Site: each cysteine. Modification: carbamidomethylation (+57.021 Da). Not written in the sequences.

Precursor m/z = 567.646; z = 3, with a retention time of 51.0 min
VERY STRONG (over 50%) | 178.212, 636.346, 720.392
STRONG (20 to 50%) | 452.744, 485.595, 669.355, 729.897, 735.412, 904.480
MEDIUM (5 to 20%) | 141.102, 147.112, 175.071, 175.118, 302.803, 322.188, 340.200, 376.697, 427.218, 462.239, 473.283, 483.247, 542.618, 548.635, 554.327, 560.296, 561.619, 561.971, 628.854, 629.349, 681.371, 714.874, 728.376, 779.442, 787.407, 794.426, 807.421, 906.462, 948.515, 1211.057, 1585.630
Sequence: K(gg)PTLDKPSPETFVK [99%]
Modifications: a diglycine remnant of ubiquitin on K1
Formula: C77H125N19O24
Monoisotopic mass: 1699.9145 Da
Matched intensity: 39%
Bonds covered: 9 of 13
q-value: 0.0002
Species: Homo sapiens
Observed mass: 1699.916 Da
Order taken from the database: T3-L4, P9-F12
What each peak is: 147.112 y1, 720.392 y6, 807.421 y7, 904.480 y8, 452.744 y8(2+), 681.371 y12(2+), 729.897 y13(2+), 340.200 b2, 554.327 b4, 669.355 b5, 728.376 b12(2+), 322.188 b2-18, 779.442 b6-18, 561.971 precursor-17(3+), 427.218 internal PTLD

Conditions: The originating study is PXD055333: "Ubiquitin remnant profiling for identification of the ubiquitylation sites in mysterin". Source species: Homo sapiens. The sample: strain: HEK293T; material: cells; genotype: mysterin RZ finger mutant (H4509A) overexpression; extract: K-ε-GG ubiquitin remnant peptide enrichment. The peptides result from digestion with trypsin. The mass spectrometer used was Orbitrap Fusion Lumos, with HCD as the fragmentation method.